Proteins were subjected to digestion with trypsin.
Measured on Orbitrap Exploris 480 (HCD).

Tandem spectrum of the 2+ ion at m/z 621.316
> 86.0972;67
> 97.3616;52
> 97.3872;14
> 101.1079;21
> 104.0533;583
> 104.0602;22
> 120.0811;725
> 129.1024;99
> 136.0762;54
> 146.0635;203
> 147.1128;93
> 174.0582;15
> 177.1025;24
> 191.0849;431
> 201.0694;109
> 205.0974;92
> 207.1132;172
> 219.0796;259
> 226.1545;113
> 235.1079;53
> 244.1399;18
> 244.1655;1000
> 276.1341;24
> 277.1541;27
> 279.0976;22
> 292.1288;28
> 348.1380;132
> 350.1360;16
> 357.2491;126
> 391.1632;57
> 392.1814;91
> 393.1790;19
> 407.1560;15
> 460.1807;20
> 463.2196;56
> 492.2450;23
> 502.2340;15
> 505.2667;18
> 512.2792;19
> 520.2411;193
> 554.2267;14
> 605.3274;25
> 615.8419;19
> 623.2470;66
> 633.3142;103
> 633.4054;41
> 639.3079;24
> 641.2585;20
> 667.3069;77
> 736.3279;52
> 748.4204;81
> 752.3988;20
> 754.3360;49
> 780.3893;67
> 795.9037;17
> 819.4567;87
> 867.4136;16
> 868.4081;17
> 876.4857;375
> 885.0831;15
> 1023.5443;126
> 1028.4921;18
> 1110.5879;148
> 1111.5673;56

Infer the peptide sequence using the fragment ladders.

Charge 2+ and m/z 621.316 put the neutral mass of the precursor at 1240.617 Da.

y series | from C-terminus | start H2O + H+ (19.018):
y1 147.1128: +128.0950 = K
y2 244.1655: +97.0527 = P
y3 357.2491: +113.0836 = L/I
y5 633.4054: +276.1563 = a gap that may be L/I + Y (this step gives no order)
y6 748.4204: +115.0150 = D
y7 819.4567: +71.0363 = A
y8 876.4857: +57.0290 = G
y9 1023.5443: +147.0586 = F
y10 1110.5879: +87.0436 = S
Difference between MH+ and the last y ion: 131.04 = M

Result: MSFGAD[276.1563 Da]LPK, incomplete where a mass is shown. L = Leu or Ile.

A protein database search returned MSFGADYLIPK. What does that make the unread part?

276.1563 Da is YL, whose residues add up to 276.147.
The peptide's calculated mass is 1240.616 Da.

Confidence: 0.99
Marked peaks:
86.0972: L/I immonium
101.1079: K immonium
104.0533: M immonium
120.0811: F immonium
129.1024: y1-H2O
136.0762: Y immonium
147.1128: y1
177.1025: int. FG-CO
191.0849: a2
201.0694: b2-H2O
205.0974: int. FG
207.1132: int. SF-CO
219.0796: b2
226.1545: y2-H2O
235.1079: int. SF
244.1655: y2
276.1341: int. FGA
277.1541: int. YL
279.0976: int. DY
292.1288: int. SFG
348.1380: b3-H2O
350.1360: int. ADY
357.2491: y3
391.1632: int. FGAD
392.1814: int. DYL
407.1560: int. GADY
463.2196: int. ADYL
505.2667: int. DYLI
512.2792: y9++
633.4054: y5
748.4204: y6
819.4567: y7
876.4857: y8
1023.5443: y9
1110.5879: y10